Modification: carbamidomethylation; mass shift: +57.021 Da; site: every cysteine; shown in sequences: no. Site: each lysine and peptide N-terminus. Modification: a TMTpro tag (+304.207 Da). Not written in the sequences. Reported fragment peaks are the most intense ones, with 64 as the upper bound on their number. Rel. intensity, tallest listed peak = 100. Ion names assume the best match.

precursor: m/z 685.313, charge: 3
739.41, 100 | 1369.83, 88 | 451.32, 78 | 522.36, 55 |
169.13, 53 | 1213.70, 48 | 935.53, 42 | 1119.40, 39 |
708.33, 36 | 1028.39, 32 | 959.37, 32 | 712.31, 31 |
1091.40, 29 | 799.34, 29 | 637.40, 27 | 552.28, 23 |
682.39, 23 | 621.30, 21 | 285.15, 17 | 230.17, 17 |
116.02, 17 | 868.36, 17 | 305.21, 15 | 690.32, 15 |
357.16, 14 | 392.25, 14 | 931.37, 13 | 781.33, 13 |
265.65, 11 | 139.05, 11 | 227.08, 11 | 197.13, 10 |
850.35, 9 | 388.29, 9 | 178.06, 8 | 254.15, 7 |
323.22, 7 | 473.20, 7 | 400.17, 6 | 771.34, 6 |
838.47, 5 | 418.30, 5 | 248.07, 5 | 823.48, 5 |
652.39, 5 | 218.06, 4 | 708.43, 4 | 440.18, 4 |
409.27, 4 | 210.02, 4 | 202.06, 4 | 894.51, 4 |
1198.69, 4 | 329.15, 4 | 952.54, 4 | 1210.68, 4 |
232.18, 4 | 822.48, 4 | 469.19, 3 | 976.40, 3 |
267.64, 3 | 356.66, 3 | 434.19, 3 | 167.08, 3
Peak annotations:
| m/z | ion |
|---|---|
| 451.32 | y1 +K |
| 522.36 | y2 +A |
| 682.39 | y3 +C |
| 739.41 | y4 +G |
| 838.47 | y5 +V |
| 935.53 | y6 +P |
| 392.25 | b1 +S |
| 552.28 | b2 +C |
| 712.31 | b3 +C |
| 799.34 | b4 +S |
| 959.37 | b5 +C |
| 1119.40 | b6 +C |
| 781.33 | b4-H2O |
| 771.34 | a4 |
| 931.37 | a5 |
| 1091.40 | a6 |
| 169.13 | PV-CO internal |
| 197.13 | PV internal |
| 218.06 | GC internal |
| 248.07 | CS internal |
| 254.15 | PVG internal |
| 357.16 | CPV internal |
| 305.21 | tag ion |
Suggested sequence: SCCSCCPVGCAK (confidence 99%)
Intensity explained: 56%; Bonds covered: 11 of 11; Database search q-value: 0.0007; Neutral mass: 2052.917 Da; Stretches of unproven order: none

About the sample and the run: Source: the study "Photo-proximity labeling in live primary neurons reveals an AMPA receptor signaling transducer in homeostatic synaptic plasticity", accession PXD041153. This one is from Rattus norvegicus. Photo-proximity labeling with antibody-conjugated flavin photocatalysts was used in live primary rat neurons to biotinylate and recover proteins near the GluA1 subunit of AMPA receptors. Enriched proteins were quantified by TMT multiplexed proteomics to find interactors, leading to a calcium sensor involved in homeostatic plasticity. Proteolysis was carried out with trypsin. Instrument | Orbitrap Exploris 480. Where isotope peaks gave a fragment's charge, it was converted to its singly charged m/z.